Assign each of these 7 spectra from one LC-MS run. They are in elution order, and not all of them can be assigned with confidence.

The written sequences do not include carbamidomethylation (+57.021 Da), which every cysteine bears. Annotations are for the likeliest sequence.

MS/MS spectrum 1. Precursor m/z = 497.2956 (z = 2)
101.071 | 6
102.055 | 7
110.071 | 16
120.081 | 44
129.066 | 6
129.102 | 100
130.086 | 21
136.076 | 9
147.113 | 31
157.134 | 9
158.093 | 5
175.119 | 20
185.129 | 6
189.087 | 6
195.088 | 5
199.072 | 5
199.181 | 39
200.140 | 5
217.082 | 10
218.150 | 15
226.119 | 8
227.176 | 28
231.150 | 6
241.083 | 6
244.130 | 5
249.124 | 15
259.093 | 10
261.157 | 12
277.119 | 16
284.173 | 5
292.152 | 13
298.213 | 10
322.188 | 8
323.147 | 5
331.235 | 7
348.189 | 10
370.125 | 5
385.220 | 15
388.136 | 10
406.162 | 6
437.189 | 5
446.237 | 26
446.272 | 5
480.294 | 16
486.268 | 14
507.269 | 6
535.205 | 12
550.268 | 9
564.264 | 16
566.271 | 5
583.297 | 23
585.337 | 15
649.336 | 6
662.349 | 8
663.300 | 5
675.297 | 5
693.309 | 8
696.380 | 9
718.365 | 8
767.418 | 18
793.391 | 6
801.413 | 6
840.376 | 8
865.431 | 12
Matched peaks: nothing assigned
Best hit: unknown
Neutral mass: 992.577 Da

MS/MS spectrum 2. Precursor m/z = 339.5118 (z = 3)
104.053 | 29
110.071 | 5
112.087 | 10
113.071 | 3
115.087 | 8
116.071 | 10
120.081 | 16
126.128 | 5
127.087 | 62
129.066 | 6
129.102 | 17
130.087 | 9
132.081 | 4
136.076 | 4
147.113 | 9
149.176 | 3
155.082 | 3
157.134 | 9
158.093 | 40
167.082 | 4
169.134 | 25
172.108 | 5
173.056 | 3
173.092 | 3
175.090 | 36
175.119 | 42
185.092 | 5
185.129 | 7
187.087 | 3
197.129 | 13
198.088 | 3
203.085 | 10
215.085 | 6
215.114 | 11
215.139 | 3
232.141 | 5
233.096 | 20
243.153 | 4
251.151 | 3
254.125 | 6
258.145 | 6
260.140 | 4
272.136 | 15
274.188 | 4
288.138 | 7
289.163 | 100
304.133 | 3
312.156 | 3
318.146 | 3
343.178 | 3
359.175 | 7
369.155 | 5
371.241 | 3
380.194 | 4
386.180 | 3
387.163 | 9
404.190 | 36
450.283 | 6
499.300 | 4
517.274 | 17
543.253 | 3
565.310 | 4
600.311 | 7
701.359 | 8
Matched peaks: nothing assigned
Best hit: none found
Neutral mass: 1015.514 Da

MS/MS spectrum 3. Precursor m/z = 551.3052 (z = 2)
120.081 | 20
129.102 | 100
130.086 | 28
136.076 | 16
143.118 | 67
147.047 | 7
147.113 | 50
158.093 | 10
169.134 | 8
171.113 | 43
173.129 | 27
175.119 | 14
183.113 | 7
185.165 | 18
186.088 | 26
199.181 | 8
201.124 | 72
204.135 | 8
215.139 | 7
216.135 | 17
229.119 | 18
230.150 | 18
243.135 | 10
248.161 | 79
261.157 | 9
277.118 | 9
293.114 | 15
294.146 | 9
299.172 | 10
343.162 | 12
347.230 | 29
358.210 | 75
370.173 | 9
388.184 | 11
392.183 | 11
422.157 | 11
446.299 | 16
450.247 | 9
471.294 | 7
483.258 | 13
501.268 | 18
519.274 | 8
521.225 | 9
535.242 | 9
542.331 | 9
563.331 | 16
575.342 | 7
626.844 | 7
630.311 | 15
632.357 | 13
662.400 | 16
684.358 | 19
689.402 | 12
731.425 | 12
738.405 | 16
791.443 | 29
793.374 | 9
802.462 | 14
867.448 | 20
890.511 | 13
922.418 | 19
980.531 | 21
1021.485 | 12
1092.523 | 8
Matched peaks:
175.119: y1 +R
450.247: y3 +FQ
563.331: y4 +I
662.400: y5 +V
791.443: y6 +E
890.511: y7 +V
158.093: y1-NH3
294.146: b3-NH3
120.081: immonium F
Best hit: NPVEVIFQR
Confidence: 90%
Not ruled out: none close
Chemical formula: C50H80N14O14
Calculated monoisotopic mass: 1100.5978 Da
Protein match: S-methyl-5-thioribose-1-phosphate isomerase (mtnA, D5RDB1)
Location: 127-135
Protein's organism: Fusobacterium nucleatum
Neutral mass: 1100.596 Da
Likely co-fragmented peptide: IGIDGSKLEYEVVTK (3+, m/z 550.97): y1 147.113, b2 171.113, y2 248.161, y3 347.230, y4 446.299, y5 575.342, y6 738.405, y7 867.448, y8 980.531

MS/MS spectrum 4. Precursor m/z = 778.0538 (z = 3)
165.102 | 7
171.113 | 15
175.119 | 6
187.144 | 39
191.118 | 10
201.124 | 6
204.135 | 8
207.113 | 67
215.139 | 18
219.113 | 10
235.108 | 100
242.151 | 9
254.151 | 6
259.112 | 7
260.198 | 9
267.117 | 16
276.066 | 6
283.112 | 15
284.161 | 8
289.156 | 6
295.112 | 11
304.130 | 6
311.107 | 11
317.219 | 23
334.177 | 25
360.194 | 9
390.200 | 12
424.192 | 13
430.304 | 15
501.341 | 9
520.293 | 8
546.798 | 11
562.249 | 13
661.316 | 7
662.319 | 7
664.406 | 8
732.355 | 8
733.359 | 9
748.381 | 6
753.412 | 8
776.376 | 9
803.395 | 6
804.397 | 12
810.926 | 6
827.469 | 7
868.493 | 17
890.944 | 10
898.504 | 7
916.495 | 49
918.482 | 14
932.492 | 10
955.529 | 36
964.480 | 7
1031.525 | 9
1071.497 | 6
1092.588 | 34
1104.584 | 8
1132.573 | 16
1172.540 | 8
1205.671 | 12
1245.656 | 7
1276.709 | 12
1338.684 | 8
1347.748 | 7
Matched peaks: nothing assigned
Best hit: not identified
Neutral mass: 2331.140 Da
A peptide near this m/z would explain some peaks: M[Oxidation]YLTDPIADMLTR (2+, m/z 778.38): y1 175.119, b2 311.107, b3 424.192, y4 520.293, y8 916.495, y9 1031.525, y10 1132.573, y11 1245.656

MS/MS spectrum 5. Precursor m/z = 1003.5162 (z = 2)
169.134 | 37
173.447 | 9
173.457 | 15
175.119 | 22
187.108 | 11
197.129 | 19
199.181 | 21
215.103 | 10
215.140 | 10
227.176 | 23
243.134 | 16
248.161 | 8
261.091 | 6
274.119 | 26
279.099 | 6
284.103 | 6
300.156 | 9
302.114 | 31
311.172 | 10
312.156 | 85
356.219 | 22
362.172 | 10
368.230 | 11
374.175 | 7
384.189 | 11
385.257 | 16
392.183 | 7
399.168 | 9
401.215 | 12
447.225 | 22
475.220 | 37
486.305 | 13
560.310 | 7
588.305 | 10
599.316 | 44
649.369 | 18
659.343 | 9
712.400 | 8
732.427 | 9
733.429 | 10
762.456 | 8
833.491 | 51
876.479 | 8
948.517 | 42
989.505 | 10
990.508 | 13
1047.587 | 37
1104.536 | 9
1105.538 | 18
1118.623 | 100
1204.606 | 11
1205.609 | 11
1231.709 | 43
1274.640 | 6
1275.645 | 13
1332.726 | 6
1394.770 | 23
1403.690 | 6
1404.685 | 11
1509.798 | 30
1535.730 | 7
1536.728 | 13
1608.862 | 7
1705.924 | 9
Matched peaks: nothing assigned
Best hit: no reliable match
Neutral mass: 2005.018 Da
A peptide near this m/z would explain some peaks: DWPVDYIAVDAIYTPIR (2+, m/z 1004.02): y1 175.119, b2 302.114, y3 385.257, b3 399.168, y4 486.305, y5 649.369, y6 762.456, y7 833.491, y8 948.517, y9 1047.587, y10 1118.623, y11 1231.709, y12 1394.770, y13 1509.798, y14 1608.862, y15 1705.924

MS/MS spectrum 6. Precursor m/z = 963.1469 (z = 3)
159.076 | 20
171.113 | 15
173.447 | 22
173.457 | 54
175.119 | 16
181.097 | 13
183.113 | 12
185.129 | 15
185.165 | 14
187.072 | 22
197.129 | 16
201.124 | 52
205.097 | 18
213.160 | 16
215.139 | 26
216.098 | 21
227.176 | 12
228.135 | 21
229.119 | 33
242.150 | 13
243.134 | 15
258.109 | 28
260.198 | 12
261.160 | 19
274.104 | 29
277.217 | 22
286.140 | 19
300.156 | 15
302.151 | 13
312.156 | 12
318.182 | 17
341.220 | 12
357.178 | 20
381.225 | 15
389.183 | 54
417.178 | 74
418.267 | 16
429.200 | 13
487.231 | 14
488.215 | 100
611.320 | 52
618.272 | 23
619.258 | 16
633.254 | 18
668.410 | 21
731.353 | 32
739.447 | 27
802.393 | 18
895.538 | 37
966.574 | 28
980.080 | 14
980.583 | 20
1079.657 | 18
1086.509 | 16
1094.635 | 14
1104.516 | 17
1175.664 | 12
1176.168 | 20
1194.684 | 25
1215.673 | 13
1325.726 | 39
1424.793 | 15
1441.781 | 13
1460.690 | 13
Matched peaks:
260.198: y2 +LK
418.267: y4 +SA
668.410: y6 +HL
739.447: y7 +A
895.538: y9 +GV
417.178: b4
488.215: b5 +A
619.258: b6 +M
201.124: y4-NH3++
389.183: a4
228.135: internal LGG
286.140: internal DLG
357.178: internal VQE
Best hit: [Gln->pyro-Glu]-QTGFAMLATNSVQEVM[Oxidation]DLGGVAHLSALK
Confidence: 90%
Not ruled out: none close
Chemical formula: C125H203N33O41S2
Calculated monoisotopic mass: 2886.4256 Da
Protein match: Pyruvate:ferredoxin (Flavodoxin) oxidoreductase (nifJ, A0AAX3M887)
Location: 135-162
Protein's organism: Fusobacterium nucleatum
Neutral mass: 2886.419 Da

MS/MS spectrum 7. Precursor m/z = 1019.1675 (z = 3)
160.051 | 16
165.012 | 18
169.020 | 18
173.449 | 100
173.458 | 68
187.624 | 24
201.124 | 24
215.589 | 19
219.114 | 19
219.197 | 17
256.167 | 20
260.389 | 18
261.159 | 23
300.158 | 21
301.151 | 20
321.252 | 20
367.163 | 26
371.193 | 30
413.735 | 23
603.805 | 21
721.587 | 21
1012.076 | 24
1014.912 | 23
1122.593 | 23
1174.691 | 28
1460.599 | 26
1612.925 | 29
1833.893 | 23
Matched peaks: nothing assigned
Best hit: unidentified
Neutral mass: 3054.481 Da

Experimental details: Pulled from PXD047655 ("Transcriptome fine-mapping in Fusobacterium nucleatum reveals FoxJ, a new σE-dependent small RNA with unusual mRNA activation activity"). The analysed material came from Fusobacterium nucleatum subsp. nucleatum ATCC 23726. Sample details: strain: ATCC 23726; material: cells; genome: NZ_CP028109.1. Digest: trypsin. Setup: Orbitrap Fusion, HCD.